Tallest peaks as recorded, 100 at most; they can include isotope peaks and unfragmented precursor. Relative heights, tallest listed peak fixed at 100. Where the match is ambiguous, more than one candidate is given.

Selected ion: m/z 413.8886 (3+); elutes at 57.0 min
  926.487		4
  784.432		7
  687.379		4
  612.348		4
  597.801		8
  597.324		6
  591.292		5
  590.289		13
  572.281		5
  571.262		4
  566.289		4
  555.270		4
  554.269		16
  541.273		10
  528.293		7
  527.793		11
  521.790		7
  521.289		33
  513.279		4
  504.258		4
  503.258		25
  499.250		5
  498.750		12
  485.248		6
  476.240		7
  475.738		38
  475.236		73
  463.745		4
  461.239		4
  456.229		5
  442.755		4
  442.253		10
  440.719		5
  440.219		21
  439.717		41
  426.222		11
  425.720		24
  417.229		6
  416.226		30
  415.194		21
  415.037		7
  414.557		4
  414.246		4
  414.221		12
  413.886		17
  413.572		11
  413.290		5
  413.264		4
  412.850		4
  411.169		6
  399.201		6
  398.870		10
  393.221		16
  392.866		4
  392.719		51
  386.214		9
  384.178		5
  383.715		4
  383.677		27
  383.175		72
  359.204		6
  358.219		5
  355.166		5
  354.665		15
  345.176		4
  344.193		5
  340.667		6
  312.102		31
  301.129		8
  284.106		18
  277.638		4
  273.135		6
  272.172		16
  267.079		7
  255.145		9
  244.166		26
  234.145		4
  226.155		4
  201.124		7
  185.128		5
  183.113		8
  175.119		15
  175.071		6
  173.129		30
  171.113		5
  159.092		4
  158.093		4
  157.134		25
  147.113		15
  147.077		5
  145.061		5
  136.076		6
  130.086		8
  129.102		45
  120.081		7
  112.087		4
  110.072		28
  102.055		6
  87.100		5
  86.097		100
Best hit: C[Nethylmaleimide]KVPSAREPK [99%]
PTMs: N-ethylmaleimide on C1 | Elemental formula: C53H90N16O16S | Precursor mass error: -0.1 ppm | Bonds covered: 5 of 9 | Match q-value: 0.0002 | Stretches of unproven order: C1-K2, S5-E8
Ion assignments:
ion	m/z
y1 +K	147.113
y2 +P	244.166
y6	687.379
y6^2	344.193
y7 +P	784.432
y7^2	392.719
y8^2 +V	442.253
b3 +C[Nethylmaleimide]KV	456.229
b8^2	498.750
y1-H2O	129.102
y1-NH3	130.086
y2-H2O	226.155
y7-H2O^2	383.715
b7-NH3^2	425.720
precursor^3	413.886
imm. E	102.055
imm. R-NH3	112.087
y7^2 13C	393.221
precursor^3 13C	414.221
precursor^3 13C2	414.557
b7-NH3^2 13C	426.222
y8^2 13C	442.755
b8^2 13C	499.250

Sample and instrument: The sample derives from Drosophila melanogaster. Experimental condition: strain: S2R+; material: cells; genotype: control knockdown (lacZ dsRNA). The protein sample was treated with trypsin for digestion. Mass spectrometer Q Exactive Plus, fragmentation HCD.